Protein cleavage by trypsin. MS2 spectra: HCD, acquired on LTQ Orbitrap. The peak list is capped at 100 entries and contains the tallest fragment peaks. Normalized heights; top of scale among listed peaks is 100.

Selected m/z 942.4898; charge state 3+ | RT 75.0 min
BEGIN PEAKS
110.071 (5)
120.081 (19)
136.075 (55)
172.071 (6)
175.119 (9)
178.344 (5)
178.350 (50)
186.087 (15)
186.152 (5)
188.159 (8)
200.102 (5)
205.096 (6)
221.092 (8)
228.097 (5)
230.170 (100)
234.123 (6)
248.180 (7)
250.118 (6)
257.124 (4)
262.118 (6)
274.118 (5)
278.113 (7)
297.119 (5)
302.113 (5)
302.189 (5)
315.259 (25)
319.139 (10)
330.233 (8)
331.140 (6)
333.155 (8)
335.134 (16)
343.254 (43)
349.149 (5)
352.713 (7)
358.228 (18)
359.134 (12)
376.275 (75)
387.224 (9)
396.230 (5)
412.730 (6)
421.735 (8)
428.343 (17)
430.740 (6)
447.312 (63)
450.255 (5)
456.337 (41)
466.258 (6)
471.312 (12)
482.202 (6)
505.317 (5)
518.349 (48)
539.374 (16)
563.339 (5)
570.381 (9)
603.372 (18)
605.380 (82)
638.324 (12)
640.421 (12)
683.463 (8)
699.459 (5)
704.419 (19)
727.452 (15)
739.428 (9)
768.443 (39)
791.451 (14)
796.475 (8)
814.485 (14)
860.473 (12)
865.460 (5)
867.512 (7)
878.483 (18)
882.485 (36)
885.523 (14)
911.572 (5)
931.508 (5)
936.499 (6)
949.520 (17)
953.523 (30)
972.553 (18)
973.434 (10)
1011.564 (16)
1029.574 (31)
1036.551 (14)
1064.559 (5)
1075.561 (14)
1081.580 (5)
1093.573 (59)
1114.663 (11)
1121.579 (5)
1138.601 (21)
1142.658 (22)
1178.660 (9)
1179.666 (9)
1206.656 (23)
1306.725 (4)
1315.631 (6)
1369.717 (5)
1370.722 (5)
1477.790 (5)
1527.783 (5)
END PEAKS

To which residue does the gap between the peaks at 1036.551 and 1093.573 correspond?
The gap equals 57.022 and corresponds to glycine (G), which has a residue mass of 57.021.

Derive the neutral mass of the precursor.
Using (m/z − 1.00728) × 3, the mass is 2824.448 Da.

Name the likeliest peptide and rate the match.
* (+229.16)-IIM(+15.99)TSSASGIYGNFGQANYSAAK(+229.16) [0.90]
* (+229.16)-ILM(+15.99)TSSASGIYGNFGQANYSAAK(+229.16) [0.05]

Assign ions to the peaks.
376.28 is y1, 447.31 is y2, 518.35 is y3, 605.38 is y4, 768.44 is y5, 882.49 is y6, 953.52 is y7, 1081.58 is y8, 1138.60 is y9, 343.25 is b1, 456.34 is b2, 603.37 is b3, 704.42 is b4, 791.45 is b5, 878.48 is b6, 949.52 is b7, 1036.55 is b8, 1093.57 is b9, 1206.66 is b10, 1369.72 is b11, 865.46 is y6-NH3, 1064.56 is y8-NH3, 1121.58 is y9-NH3, 539.37 is b3-CH4SO, 640.42 is b4-CH4SO, 727.45 is b5-CH4SO, 814.49 is b6-CH4SO, 860.47 is b6-H2O, 885.52 is b7-CH4SO, 931.51 is b7-H2O, 972.55 is b8-CH4SO, 1029.57 is b9-CH4SO, 1075.56 is b9-H2O, 1142.66 is b10-CH4SO, 315.26 is a1, 428.34 is a2, 1178.66 is a10, 172.07 is int GN, 186.09 is int GQ, 200.10 is int QA, 205.10 is int FG, 221.09 is int YG, 234.12 is int NF-CO, 250.12 is int NY-CO, 257.12 is int GQA, 262.12 is int NF, 278.11 is int NY, 319.14 is int GNF, 333.16 is int FGQ, 335.13 is int YGN, 349.15 is int ANY, 482.20 is int YGNF, 120.08 is Imm-F, 136.08 is Imm-Y, 230.17 is tag ion, 1179.67 is a10 iso1, 1370.72 is b11 iso1

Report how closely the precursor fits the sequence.
The expected m/z is 942.4897, making the error +0.2 ppm.